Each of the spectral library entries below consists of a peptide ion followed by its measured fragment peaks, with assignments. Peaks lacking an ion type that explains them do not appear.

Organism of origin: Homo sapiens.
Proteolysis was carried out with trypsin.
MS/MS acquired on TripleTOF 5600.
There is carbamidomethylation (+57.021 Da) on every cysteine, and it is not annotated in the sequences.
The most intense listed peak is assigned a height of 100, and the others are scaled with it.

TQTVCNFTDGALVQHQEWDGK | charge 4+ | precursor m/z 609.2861
> m/z 204.133, intensity 56, assignment y2
> m/z 230.112, intensity 60, assignment b2
> m/z 244.092, intensity 46, assignment DGA internal
> m/z 274.104, intensity 22, assignment TDG internal
> m/z 313.150, intensity 44, assignment b3-H2O
> m/z 319.163, intensity 28, assignment y3
> m/z 329.184, intensity 81, assignment QTV internal
> m/z 331.164, intensity 30, assignment b3
> m/z 357.177, intensity 22, assignment DGAL internal
> m/z 412.226, intensity 71, assignment b4-H2O
> m/z 430.227, intensity 35, assignment b4
> m/z 505.240, intensity 42, assignment y4
> m/z 563.775, intensity 18, assignment y9^2
> m/z 620.316, intensity 30, assignment y10^2
> m/z 675.326, intensity 34, assignment y12-H2O^2
> m/z 684.351, intensity 54, assignment y12^2
> m/z 687.291, intensity 24, assignment b6-NH3
> m/z 704.309, intensity 53, assignment b6
> m/z 741.862, intensity 87, assignment y13^2
> m/z 762.344, intensity 19, assignment y6
> m/z 792.389, intensity 100, assignment y14^2
> m/z 899.399, intensity 51, assignment y7
> m/z 1010.437, intensity 20, assignment y8-NH3
> m/z 1027.459, intensity 22, assignment y8
> m/z 1126.544, intensity 44, assignment y9
Confidence in the match: 99%

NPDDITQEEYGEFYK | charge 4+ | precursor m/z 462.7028
> m/z 84.044, intensity 53, assignment imm. E-H2O
> m/z 86.095, intensity 32, assignment imm. L/I
> m/z 120.079, intensity 71, assignment imm. F
> m/z 129.102, intensity 25, assignment y1-H2O
> m/z 136.075, intensity 100, assignment imm. Y
> m/z 147.111, intensity 33, assignment y1
> m/z 195.076, intensity 22, assignment b2-NH3
> m/z 212.102, intensity 19, assignment b2
> m/z 310.176, intensity 64, assignment y2
> m/z 425.131, intensity 50, assignment b4-NH3
> m/z 442.151, intensity 44, assignment b4
> m/z 457.252, intensity 37, assignment y3
> m/z 527.241, intensity 18, assignment a5
> m/z 555.235, intensity 32, assignment b5
> m/z 586.292, intensity 16, assignment y4
> m/z 639.267, intensity 19, assignment b6-NH3
> m/z 643.304, intensity 32, assignment y5
> m/z 784.350, intensity 22, assignment b7
> m/z 806.353, intensity 26, assignment y6
Confidence in the match: 99%

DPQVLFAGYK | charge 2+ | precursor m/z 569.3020
> m/z 86.095, intensity 19, assignment imm. L/I
> m/z 129.102, intensity 12, assignment y1-H2O
> m/z 130.088, intensity 12, assignment y1-NH3
> m/z 136.073, intensity 20, assignment imm. Y
> m/z 147.111, intensity 20, assignment y1
> m/z 185.090, intensity 40, assignment a2
> m/z 195.077, intensity 23, assignment b2-H2O
> m/z 213.086, intensity 15, assignment b2
> m/z 226.120, intensity 29, assignment PQ internal
> m/z 310.177, intensity 20, assignment y2
> m/z 323.129, intensity 12, assignment b3-H2O
> m/z 325.189, intensity 16, assignment PQV internal
> m/z 341.143, intensity 42, assignment b3
> m/z 367.199, intensity 68, assignment y3
> m/z 412.222, intensity 15, assignment a4
> m/z 438.238, intensity 100, assignment y4
> m/z 440.218, intensity 54, assignment b4
> m/z 511.794, intensity 37, assignment y9^2
> m/z 553.307, intensity 21, assignment b5
> m/z 585.292, intensity 54, assignment y5
> m/z 698.380, intensity 94, assignment y6
> m/z 797.458, intensity 46, assignment y7
> m/z 908.482, intensity 25, assignment y8-NH3
> m/z 925.516, intensity 36, assignment y8
Confidence in the match: 99%

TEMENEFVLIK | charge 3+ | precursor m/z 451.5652
> m/z 84.046, intensity 14, assignment imm. E-H2O
> m/z 203.099, intensity 14, assignment a2
> m/z 231.101, intensity 28, assignment b2
> m/z 373.281, intensity 100, assignment y3
> m/z 472.354, intensity 98, assignment y4
> m/z 605.226, intensity 19, assignment b5
> m/z 619.418, intensity 72, assignment y5
> m/z 734.268, intensity 29, assignment b6
Confidence in the match: 99%

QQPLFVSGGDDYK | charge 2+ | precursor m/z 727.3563
> m/z 101.070, intensity 19, assignment a1
> m/z 147.112, intensity 21, assignment y1
> m/z 239.112, intensity 40, assignment b2-H2O
> m/z 240.094, intensity 43, assignment b2-NH3
> m/z 257.126, intensity 45, assignment b2
> m/z 310.179, intensity 57, assignment y2
> m/z 337.148, intensity 62, assignment b3-NH3
> m/z 450.241, intensity 42, assignment b4-NH3
> m/z 597.293, intensity 21, assignment b5-NH3
> m/z 599.289, intensity 20, assignment y11^2
> m/z 654.285, intensity 19, assignment y6
> m/z 718.358, intensity 31, assignment p-H2O^2
> m/z 741.296, intensity 19, assignment y7
> m/z 840.390, intensity 71, assignment y8
> m/z 969.456, intensity 20, assignment y9-H2O
> m/z 987.444, intensity 64, assignment y9
> m/z 1100.547, intensity 31, assignment y10
> m/z 1179.588, intensity 20, assignment y11-H2O
> m/z 1197.588, intensity 100, assignment y11
Confidence in the match: 99%